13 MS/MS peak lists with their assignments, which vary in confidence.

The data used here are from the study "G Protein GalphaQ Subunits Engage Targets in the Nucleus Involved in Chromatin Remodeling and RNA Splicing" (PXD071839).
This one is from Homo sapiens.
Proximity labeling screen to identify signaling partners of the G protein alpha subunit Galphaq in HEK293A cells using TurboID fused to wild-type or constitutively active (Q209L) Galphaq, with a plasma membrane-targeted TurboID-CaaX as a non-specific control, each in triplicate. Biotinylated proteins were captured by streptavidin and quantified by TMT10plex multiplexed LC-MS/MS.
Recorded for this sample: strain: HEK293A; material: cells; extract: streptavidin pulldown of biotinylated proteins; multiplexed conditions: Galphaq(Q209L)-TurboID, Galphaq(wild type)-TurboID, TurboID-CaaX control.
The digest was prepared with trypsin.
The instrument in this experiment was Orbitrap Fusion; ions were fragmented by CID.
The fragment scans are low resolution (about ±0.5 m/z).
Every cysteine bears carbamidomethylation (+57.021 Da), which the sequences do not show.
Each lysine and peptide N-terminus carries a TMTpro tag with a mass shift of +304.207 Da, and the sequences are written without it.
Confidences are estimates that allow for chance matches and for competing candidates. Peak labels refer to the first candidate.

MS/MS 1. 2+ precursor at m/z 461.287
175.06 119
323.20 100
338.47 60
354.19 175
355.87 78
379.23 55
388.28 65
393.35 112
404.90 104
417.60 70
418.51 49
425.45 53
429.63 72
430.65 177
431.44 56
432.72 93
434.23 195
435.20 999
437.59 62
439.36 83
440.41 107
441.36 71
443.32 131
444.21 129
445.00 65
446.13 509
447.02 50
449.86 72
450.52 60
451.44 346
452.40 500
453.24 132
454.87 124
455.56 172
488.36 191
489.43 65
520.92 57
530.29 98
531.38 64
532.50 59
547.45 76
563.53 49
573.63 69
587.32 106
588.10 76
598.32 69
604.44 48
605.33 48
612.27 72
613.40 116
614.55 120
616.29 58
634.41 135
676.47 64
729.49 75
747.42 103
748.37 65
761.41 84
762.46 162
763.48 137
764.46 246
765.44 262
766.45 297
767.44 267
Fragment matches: nothing assigned
Shortlist: unidentified

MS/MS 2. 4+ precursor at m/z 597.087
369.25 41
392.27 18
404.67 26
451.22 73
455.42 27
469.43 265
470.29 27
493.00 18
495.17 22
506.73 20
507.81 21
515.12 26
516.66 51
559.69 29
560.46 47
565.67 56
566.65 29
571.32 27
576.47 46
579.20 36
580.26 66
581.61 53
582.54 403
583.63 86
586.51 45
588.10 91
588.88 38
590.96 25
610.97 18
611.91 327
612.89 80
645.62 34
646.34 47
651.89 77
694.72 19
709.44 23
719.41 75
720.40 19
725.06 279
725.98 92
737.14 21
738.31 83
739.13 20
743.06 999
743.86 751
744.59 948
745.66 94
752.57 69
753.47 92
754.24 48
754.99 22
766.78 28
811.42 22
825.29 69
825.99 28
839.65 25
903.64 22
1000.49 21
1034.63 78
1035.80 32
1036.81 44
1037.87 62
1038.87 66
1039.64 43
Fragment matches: 451.22 [y1 +K]; 580.26 [y2 +E]; 611.91 [y7^2]; 725.06 [y9^2 +PE]; 469.43 [b3^2 +KAE]; 1034.63 [b4 +P]; 582.54 [b5^2 +E]; 1035.80 [b4+i]
Shortlist: {"KAEPEPMREEEK": "high, 90%"}

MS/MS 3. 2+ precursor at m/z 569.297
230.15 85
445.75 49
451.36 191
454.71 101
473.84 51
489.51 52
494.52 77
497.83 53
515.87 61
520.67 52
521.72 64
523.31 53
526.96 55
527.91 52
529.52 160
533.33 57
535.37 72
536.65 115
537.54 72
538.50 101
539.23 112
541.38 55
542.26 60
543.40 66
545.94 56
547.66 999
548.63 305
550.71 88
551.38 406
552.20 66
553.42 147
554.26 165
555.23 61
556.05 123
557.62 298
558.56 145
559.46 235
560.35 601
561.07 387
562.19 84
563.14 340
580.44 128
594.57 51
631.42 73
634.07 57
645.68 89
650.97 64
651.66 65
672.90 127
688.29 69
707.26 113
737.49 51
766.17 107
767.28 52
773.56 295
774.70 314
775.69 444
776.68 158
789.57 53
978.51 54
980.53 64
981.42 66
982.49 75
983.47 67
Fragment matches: nothing assigned
Shortlist: no confident match

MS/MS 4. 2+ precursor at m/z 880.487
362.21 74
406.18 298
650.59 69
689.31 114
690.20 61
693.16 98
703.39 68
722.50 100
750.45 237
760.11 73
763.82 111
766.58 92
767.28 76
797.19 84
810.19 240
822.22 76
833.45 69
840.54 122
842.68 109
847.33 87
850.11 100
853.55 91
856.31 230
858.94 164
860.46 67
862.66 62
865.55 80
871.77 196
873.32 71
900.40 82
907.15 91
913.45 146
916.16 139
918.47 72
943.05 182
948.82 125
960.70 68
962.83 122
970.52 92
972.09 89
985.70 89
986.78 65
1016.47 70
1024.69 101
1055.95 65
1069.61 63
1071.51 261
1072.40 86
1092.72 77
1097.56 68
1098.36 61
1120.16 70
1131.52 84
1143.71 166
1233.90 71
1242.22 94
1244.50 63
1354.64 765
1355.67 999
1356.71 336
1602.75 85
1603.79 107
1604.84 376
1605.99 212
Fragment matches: 703.39 [y6]; 913.45 [y8 +PL]; 1071.51 [y10 +SA]; 1354.64 [y13 +PSV]; 406.18 [b1 +T]; 689.31 [b4 +PSV]; 847.33 [b6 +SA]; 690.20 [b4+i]; 1072.40 [y10+i]
Shortlist: {"TPSVSAPLALSCPR": "low, 45%"}

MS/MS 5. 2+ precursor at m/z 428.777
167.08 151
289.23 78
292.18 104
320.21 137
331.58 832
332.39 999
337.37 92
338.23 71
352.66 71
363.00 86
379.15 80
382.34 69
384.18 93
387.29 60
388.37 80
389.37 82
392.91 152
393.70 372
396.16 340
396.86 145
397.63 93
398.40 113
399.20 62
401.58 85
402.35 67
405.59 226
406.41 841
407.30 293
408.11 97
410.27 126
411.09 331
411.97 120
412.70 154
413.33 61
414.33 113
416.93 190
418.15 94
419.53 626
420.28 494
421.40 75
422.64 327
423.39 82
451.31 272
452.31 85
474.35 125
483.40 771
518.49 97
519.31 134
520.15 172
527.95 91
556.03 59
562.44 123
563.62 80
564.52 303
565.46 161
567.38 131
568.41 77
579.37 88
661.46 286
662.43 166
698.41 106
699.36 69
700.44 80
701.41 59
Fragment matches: nothing assigned
Shortlist: unidentified

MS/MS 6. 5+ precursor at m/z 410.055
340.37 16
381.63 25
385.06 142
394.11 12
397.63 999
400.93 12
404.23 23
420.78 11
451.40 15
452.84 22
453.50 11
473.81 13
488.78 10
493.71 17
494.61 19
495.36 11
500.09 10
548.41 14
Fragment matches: nothing assigned
Shortlist: no peptide assigned

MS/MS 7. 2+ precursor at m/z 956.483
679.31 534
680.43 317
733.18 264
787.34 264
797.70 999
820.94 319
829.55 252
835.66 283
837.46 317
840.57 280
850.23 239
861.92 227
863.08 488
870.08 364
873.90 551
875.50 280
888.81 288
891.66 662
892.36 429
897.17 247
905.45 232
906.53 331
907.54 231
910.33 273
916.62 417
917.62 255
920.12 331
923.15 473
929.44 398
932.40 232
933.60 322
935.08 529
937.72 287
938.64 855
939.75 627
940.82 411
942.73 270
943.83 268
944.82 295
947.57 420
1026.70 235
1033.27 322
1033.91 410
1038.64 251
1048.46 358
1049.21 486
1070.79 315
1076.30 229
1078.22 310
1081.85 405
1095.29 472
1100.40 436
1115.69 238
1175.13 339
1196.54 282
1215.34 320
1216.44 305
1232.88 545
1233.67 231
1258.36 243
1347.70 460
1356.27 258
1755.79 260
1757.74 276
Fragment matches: 787.34 [y7]; 916.62 [y8 +E]; 1347.70 [y12]; 947.57 [parent-H2O^2]; 917.62 [y8+i]
Shortlist: {"MEASCLELALEGER": "very low, 35%"}

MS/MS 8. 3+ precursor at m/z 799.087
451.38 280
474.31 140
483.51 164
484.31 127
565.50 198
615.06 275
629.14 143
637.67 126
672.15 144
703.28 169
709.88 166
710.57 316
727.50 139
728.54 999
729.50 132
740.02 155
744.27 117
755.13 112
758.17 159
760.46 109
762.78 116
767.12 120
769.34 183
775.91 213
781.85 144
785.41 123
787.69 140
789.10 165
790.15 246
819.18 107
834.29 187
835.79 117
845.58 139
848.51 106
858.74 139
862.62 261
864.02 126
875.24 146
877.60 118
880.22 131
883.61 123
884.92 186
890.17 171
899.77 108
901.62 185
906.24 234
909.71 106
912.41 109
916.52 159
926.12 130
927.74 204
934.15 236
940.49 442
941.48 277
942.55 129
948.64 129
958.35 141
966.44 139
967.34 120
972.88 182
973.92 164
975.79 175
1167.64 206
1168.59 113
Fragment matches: 629.14 [y4]; 940.49 [y7 +PLT]; 1167.64 [y9 +NL]; 966.44 [b7]; 615.06 [b9^2 +YV]; 672.15 [b10^2 +N]; 728.54 [b11^2 +L]; 941.48 [y7+i]; 1168.59 [y9+i]
Shortlist: {"SFADALGYVNLPLTFFCR": "moderate, 75%"}

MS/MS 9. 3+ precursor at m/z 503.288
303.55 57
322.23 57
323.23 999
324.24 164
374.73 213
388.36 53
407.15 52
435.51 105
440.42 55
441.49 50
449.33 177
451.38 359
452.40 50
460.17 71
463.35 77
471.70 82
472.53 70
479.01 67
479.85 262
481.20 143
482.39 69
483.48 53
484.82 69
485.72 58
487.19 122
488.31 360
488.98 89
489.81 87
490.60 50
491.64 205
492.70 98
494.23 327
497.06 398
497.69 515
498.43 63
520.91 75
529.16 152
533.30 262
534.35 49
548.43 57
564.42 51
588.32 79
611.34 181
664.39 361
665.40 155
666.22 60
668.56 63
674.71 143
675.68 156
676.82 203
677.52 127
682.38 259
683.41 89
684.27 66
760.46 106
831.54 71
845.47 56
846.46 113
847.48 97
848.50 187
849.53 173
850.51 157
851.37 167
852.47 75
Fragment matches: nothing assigned
Shortlist: none found

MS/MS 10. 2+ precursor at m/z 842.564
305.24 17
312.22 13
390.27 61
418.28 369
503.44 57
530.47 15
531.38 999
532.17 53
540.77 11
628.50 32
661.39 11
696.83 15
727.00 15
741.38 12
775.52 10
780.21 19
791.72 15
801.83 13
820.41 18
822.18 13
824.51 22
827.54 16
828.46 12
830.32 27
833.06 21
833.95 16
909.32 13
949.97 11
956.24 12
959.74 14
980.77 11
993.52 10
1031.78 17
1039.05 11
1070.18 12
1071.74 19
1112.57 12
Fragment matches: nothing assigned
Shortlist: unidentified

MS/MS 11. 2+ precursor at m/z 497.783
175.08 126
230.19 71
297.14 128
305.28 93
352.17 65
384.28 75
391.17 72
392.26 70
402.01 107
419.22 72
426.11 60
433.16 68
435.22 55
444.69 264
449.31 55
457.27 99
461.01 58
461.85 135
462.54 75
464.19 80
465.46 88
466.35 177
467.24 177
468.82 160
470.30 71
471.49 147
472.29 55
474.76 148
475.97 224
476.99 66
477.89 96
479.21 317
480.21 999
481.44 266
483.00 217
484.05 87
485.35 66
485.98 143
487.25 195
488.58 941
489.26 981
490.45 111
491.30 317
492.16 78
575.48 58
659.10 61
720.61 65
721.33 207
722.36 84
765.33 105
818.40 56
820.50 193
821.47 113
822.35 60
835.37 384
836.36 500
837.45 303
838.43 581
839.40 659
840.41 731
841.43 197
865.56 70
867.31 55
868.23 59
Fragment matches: nothing assigned
Shortlist: no confident match

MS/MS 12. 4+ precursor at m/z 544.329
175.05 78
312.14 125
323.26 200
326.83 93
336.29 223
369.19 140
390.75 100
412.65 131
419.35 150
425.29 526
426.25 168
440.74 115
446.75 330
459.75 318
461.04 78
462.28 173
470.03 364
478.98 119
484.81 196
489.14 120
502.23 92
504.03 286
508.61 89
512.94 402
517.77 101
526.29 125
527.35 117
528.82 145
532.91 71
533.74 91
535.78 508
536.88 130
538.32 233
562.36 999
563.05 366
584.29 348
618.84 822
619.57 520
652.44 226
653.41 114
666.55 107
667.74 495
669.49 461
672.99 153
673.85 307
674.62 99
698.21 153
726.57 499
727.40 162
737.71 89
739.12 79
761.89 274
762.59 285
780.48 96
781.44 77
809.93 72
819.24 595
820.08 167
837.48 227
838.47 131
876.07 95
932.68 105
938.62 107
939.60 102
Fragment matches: nothing assigned
Shortlist: no confident match

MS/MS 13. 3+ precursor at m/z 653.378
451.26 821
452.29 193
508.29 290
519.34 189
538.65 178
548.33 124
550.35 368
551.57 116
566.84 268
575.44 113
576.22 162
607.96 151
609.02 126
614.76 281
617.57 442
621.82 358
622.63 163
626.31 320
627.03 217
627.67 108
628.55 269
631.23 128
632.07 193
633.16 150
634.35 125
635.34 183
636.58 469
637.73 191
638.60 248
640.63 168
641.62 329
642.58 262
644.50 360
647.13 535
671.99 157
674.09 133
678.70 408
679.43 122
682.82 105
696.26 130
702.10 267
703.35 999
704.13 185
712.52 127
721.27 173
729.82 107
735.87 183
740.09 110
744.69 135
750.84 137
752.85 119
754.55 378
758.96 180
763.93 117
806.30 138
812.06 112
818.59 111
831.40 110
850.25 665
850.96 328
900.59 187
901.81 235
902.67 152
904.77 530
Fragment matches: 451.26 [y1 +K]; 508.29 [y2 +G]; 636.58 [y3 +Q]; 678.70 [y10^2]; 519.34 [b7^2]; 626.31 [b9^2 +LT]; 754.55 [b12^2 +AQG]; 452.29 [y1+i]; 637.73 [y3+i]
Shortlist: {"LQGFEGTLTAQGK": "very low, 35%"}